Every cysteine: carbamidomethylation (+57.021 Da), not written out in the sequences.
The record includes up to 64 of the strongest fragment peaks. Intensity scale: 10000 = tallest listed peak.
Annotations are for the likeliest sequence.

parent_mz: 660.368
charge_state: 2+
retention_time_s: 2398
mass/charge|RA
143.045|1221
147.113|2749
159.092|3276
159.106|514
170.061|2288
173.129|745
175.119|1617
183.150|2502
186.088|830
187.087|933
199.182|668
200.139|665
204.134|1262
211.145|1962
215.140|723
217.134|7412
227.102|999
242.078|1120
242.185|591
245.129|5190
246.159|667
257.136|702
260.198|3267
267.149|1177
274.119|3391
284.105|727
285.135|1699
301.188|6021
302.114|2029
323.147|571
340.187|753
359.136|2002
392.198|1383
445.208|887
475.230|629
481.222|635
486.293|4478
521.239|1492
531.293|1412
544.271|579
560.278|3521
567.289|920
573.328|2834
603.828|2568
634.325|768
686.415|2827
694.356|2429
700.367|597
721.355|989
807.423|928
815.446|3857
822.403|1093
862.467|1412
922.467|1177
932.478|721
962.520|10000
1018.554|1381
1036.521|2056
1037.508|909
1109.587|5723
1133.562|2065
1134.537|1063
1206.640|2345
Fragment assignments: 147.113 y1 +K, 260.198 y2 +L, 486.293 y4 +PE, 573.328 y5 +S, 686.415 y6 +L, 815.446 y7 +E, 962.520 y8 +F, 1109.587 y9 +F, 1206.640 y10 +P, 603.828 y10++, 211.145 b2 +IP, 634.325 b5 +FFE, 242.185 y2-H2O, 183.150 a2, 340.187 internal-PEL, 392.198 internal-PFF, 521.239 internal-PFFE, 721.355 internal-PFFELS
Peptide: IPFFELSPELK
Confidence: secure
Modified residues: none | Theoretical neutral mass: 1318.7173 Da | Matched intensity: 41% | Bond coverage: 9 of 10 | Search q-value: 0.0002 | Order not shown by the fragments: P8-E9
Looks chimeric with: DWGVDVFTVPGK (2+, m/z 660.34): 204.134 y2, 301.188 y3, 302.114 b2, 359.136 b3, 862.467 y8, 1018.554 y10

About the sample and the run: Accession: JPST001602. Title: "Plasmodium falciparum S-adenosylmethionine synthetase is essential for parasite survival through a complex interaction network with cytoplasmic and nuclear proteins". Sample conditions: organism: Plasmodium falciparum; strain: NF54; extract: streptavidin pull-down of biotinylated proteins; method: nanoLC-MS/MS Orbitrap Exploris 480 DDA positive mode. Digestion: trypsin. These are HCD spectra.